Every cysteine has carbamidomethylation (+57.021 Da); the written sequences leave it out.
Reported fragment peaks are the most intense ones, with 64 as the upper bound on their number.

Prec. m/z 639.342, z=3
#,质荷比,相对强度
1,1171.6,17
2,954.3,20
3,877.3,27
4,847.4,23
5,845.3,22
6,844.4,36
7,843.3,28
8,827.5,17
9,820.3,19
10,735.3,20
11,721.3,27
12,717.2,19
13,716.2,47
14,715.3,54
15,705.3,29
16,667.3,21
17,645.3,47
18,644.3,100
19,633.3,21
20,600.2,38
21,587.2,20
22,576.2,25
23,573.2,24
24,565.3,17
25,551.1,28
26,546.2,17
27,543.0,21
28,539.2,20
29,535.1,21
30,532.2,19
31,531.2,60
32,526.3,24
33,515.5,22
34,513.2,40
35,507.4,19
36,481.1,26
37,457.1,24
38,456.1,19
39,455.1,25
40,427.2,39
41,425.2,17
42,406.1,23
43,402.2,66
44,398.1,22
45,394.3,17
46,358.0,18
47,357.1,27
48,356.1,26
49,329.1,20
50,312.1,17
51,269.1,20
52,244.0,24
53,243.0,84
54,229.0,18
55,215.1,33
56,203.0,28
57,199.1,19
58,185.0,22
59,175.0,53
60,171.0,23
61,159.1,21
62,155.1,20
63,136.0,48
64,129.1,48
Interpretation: LELVEYPTQQALEGGLR [99%]
Protein's organism: Trichodesmium erythraeum
Residues whose order the peaks leave open: L1-E2, Y6-P7, T8-Q9, G14-L16
Marked peaks: immonium Y = 136.0; y1+ = 175.0; a2+ = 215.1; b2+ = 243.0; b3+ = 356.1; y4+ = 402.2; a4+ = 427.2; b4+ = 455.1; y5-H2O+ = 513.2; y5+ = 531.2; y5+ M+1 = 532.2; precursor-H2O+++ = 633.3; y6+ = 644.3; y6+ M+1 = 645.3; y12++ = 667.3; y7+ = 715.3; y8+ = 843.3; b7+ = 844.4; b7+ M+1 = 845.3

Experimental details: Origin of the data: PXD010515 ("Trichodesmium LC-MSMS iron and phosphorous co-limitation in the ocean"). Taxon: Trichodesmium erythraeum IMS101. Sample conditions: strain: IMS101. The protease used was trypsin. MS instrument: Orbitrap Fusion. Low-resolution MS/MS; allow 0.5 m/z on fragment masses.